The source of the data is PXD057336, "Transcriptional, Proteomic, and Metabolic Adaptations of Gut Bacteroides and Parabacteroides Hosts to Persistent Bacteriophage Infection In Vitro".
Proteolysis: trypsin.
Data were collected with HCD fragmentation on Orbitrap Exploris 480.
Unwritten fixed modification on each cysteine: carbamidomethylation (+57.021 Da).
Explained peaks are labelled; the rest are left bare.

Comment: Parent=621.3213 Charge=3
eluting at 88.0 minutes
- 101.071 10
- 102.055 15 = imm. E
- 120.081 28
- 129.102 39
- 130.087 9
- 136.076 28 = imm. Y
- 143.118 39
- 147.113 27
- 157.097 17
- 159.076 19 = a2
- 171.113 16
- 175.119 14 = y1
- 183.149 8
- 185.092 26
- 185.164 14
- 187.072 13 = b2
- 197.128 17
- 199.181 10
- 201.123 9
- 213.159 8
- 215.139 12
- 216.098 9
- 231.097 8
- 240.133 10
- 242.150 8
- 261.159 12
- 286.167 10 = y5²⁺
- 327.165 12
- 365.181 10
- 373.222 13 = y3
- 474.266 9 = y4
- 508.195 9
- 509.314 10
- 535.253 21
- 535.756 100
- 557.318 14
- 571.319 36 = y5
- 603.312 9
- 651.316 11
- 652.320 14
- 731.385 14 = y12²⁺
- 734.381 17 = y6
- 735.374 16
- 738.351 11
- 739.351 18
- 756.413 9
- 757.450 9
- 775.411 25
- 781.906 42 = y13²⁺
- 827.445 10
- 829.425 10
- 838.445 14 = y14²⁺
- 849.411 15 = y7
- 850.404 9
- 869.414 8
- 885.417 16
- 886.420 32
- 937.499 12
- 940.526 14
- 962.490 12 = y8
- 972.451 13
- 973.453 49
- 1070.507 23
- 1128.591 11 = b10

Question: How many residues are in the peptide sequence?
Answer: Its length is 16 residues.

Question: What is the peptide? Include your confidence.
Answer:
#1 N(+0.98)AITELEKLDYPTPTR: 95%

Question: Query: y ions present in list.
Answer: y1, y3, y4, y5, y6, y7, y8, y12, y13 and y14.

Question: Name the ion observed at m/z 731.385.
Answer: Ion y12²⁺ is the peak at m/z 731.385: the last 12 residues (ELEKLDYPTPTR), charge 2+.